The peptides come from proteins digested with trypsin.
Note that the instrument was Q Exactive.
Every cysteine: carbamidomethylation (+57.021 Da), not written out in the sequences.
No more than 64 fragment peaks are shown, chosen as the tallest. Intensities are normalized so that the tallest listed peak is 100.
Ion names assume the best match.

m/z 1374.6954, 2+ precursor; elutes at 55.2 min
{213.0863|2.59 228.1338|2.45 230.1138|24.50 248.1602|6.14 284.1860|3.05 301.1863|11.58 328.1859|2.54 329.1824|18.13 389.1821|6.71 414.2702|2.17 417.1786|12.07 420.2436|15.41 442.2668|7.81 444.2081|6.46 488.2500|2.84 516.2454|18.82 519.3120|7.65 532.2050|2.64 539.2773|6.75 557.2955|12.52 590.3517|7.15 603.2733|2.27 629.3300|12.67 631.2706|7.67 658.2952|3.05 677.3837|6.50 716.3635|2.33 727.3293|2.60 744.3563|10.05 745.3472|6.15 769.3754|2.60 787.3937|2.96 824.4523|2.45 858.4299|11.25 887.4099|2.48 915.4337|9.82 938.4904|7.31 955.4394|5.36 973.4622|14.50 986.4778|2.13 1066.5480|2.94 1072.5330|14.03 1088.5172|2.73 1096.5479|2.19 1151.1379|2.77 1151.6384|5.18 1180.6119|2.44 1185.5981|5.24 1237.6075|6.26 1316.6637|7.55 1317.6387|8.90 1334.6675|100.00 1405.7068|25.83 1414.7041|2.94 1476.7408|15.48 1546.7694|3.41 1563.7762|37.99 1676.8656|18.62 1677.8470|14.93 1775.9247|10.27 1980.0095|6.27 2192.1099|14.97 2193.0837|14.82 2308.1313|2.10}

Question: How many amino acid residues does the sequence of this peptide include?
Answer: Its length is 28 residues.

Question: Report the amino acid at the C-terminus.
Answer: The residue is lysine (K).

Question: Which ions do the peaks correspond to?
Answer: 248.1602: y2 +TK | 420.2436: y4 +TA | 519.3120: y5 +V | 590.3517: y6 +A | 677.3837: y7 +S | 824.4523: y8 +F | 938.4904: y9 +N | 1066.5480: y10 +Q | 1180.6119: y11 +N | 1237.6075: y12 +G | 1334.6675: y13 +P | 1405.7068: y14 +A | 1476.7408: y15 +A | 1563.7762: y16 +S | 1676.8656: y17 +I | 1775.9247: y18 +V | 1980.0095: y20 +GF | 2192.1099: y22 +PD | 1096.5479: y22²⁺ | 230.1138: b3 +TGA | 329.1824: b4 +V | 442.2668: b5 +L | 557.2955: b6 +D | 769.3754: b8 +PD | 973.4622: b10 +GF | 1072.5330: b11 +V | 1185.5981: b12 +I | 1414.7041: b15 +SAA | 301.1863: y3-H2O | 1316.6637: y13-H2O | 1317.6387: y13-NH3 | 1546.7694: y16-NH3 | 539.2773: b6-H2O | 955.4394: b10-H2O | 414.2702: a5 | 213.0863: int. DP | 228.1338: int. GAV | 328.1859: int. VLD | 417.1786: int. PDGF | 516.2454: int. PDGFV | 629.3300: int. PDGFVI | 658.2952: int. PGNQNF

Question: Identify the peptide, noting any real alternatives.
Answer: TGAVLDPDGFVISAAPGNQNFSAVTATK
Match probability: 0.99
Runners-up: none close

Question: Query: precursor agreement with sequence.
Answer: Using the theoretical m/z of 1374.6956, one obtains an error of -0.1 ppm.

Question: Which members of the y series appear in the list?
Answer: y2, y4, y5, y6, y7, y8, y9, y10, y11, y12, y13, y14, y15, y16, y17, y18, y20 and y22.